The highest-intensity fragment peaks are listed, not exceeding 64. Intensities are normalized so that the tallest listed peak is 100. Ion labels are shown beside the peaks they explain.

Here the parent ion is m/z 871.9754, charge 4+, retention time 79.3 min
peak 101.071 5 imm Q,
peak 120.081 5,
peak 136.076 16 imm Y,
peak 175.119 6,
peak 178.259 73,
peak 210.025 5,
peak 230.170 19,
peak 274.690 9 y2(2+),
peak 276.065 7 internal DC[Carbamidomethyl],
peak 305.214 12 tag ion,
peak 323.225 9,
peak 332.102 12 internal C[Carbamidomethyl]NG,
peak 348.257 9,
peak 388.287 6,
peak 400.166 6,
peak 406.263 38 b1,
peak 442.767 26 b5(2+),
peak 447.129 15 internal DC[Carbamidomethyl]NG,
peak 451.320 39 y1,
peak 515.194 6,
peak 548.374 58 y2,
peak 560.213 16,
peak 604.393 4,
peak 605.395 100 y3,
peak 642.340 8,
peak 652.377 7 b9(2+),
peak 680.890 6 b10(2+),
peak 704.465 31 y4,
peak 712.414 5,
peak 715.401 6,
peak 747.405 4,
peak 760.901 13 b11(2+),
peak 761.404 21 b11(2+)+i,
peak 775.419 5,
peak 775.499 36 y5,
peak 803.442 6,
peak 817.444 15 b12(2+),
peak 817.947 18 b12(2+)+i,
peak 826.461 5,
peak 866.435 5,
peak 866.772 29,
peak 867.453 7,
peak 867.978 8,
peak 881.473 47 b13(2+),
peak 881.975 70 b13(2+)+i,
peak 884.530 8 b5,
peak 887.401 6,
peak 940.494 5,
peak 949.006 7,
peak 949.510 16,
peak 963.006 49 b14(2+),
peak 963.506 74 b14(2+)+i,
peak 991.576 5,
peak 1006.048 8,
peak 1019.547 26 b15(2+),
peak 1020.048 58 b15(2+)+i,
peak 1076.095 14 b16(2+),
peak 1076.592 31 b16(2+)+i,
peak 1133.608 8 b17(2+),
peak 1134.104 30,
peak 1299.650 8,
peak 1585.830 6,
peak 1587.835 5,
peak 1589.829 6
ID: [TMTpro]-TPPQRPPPQGC[Carbamidomethyl]LQYILDC[Carbamidomethyl]NGIAVGPK[TMTpro]
Confidence in the match: near certain, 99%
Chemical formula: C142[13C]14H252N38[15N]4O43S2; Theoretical neutral mass: 3483.8616 Da; Error: +3.1 ppm; Matched intensity: 71%; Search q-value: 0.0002; Species: Mus musculus; Neutral mass: 3483.872 Da; Residues whose order the peaks leave open: P2-R5, P6-Q9, C18-I21

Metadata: The sample under study is from Mus musculus. For digestion, trypsin was used. Fragmentation: HCD; instrument: Orbitrap Fusion Lumos.